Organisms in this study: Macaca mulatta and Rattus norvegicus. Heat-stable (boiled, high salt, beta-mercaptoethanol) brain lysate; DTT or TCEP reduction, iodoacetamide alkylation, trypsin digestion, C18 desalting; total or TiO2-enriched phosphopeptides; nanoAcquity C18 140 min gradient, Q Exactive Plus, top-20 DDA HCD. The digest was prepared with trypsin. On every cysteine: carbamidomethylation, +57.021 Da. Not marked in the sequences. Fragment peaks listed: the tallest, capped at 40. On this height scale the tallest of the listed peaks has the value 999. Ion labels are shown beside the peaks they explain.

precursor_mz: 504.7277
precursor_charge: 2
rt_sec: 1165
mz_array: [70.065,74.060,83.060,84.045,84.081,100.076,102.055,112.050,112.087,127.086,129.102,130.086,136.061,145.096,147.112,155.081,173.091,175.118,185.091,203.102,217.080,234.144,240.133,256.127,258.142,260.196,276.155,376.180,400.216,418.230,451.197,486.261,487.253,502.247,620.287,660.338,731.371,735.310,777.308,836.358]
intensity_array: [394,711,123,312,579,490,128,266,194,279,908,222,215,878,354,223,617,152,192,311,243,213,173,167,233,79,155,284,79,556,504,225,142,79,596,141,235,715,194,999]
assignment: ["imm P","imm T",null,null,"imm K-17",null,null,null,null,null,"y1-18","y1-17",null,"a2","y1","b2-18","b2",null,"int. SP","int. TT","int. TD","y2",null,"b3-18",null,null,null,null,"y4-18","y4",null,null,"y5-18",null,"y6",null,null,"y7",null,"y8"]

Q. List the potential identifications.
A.
- ATTDN[Deamidated]SPSSK (0.95)

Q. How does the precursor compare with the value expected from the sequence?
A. Calculated m/z: 504.7276; error: +0.1 ppm.

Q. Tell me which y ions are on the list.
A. y1, y2, y4, y6, y7 and y8.

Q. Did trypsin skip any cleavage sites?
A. There are none.

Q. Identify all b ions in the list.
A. b2.